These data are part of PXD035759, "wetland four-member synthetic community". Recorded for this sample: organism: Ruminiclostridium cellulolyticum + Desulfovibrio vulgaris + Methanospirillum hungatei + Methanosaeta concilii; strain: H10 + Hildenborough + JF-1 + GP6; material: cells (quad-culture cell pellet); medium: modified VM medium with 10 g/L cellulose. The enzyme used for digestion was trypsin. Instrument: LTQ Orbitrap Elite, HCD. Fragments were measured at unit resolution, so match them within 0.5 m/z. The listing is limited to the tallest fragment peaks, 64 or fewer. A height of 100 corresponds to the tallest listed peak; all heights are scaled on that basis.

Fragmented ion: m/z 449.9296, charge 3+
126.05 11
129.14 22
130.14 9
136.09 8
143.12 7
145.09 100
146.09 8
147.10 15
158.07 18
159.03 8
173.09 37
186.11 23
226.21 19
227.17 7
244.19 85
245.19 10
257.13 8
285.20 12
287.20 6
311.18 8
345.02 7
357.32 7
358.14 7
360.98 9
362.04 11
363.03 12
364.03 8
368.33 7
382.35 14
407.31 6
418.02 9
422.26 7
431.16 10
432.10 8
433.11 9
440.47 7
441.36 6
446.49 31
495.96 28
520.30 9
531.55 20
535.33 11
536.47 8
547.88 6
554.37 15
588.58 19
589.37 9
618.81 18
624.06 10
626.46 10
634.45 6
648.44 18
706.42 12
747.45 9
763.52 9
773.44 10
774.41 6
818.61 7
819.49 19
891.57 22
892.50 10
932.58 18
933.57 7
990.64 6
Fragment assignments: 147.10: y1 +K, 244.19: y2 +P, 357.32: y3 +I, 626.46: y6 +GVI, 763.52: y7 +H, 382.35: y7++, 418.02: y8++ +A, 891.57: y9 +G, 446.49: y9++, 990.64: y10 +V, 495.96: y10++, 531.55: y11++ +A, 588.58: y12++ +N, 624.06: y13++ +A, 173.09: b2 +TA, 287.20: b3 +N, 362.04: b8++, 129.14: y1-H2O, 226.21: y2-H2O, 145.09: a2, 892.50: y9 iso1
Top hit: TANAVGAHGVIIPK, probability 99%
Calculated mass: 1346.7670 Da | Error: -0.0 ppm | Matched intensity: 53% | Cleavages seen: 11 of 13 | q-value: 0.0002 | Species: Ruminiclostridium cellulolyticum | Measured neutral mass: 1346.767 Da | Residues the ladder does not order: G9-I11